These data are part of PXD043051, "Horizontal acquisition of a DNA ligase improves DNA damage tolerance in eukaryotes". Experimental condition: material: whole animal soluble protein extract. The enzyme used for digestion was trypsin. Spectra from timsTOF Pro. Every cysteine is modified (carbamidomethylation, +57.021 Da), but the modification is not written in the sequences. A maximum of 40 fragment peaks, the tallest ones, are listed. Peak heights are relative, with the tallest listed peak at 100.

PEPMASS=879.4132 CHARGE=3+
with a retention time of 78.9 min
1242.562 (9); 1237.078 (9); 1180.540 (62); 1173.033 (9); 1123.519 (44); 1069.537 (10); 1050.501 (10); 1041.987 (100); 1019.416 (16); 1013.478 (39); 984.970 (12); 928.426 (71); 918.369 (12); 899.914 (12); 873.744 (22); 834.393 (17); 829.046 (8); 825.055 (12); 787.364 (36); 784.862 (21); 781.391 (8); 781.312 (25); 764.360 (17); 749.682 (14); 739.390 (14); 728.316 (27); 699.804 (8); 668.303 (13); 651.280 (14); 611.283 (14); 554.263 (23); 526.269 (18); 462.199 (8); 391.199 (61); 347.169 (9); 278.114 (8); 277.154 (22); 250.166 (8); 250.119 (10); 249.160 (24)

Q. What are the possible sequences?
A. {"YLNYGGIGMVIGHEITHGFDDDGR": 0.99}

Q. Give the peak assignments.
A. a2 (249.160); int(NY-28) (250.119); b2 (277.154); int(NY) (278.114); y3 (347.169); b3 (391.199); y4 (462.199); a4 (526.269); b4 (554.263); b5 (611.283); b6-17 (651.280); b6 (668.303); y12^2 (699.804); y13^2 (728.316); b7-17 (764.360); y7 (781.312); b7 (781.391); y14^2 (784.862); y22^3 (787.364); y23^3 (825.055); y15^2 (834.393); precursor-17^3 (873.744); y16^2 (899.914); y8 (918.369); y17^2 (928.426); y18^2 (984.970); y19^2 (1013.478); y9 (1019.416); y20^2 (1041.987); b10-18 (1050.501); y21^2 (1123.519); y22^2 (1180.540); y23^2 (1237.078)